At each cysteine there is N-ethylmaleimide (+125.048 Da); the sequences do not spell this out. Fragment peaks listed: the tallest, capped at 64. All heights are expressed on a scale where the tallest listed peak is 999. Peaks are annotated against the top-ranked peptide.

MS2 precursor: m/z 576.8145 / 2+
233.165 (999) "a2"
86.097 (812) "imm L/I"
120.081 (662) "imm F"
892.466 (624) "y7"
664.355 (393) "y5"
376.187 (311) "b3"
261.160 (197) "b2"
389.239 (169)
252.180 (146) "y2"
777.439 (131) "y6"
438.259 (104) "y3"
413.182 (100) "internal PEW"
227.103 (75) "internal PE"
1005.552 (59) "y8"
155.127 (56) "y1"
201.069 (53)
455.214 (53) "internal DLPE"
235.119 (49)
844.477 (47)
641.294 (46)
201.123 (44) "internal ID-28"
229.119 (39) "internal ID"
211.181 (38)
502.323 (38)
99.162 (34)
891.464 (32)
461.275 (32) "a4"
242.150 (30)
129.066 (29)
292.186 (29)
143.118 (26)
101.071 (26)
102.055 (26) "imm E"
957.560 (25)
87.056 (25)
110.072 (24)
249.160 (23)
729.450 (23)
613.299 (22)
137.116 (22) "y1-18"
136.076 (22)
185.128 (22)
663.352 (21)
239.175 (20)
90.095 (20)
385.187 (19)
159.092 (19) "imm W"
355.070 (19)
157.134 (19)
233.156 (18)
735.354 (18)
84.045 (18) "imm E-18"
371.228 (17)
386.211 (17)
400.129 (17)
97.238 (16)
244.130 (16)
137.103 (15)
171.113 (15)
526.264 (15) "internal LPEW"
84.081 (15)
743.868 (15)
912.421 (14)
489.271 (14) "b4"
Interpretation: FIDLPEWPK(+8.01)
Chance of being right: 99%
Other contenders: none close
Mods: a heavy SILAC label on K9
Elemental formula: C51[13C]6H81N9[15N]2O14
Calculated monoisotopic mass: 1151.6106 Da
Precursor error: +3.3 ppm
Share of listed intensity explained: 81%
Neutral mass: 1151.614 Da

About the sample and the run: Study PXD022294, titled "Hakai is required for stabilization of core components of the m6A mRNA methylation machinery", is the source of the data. The analysed material came from Drosophila melanogaster. The protease here was trypsin. MS2 spectra: HCD, acquired on Q Exactive Plus.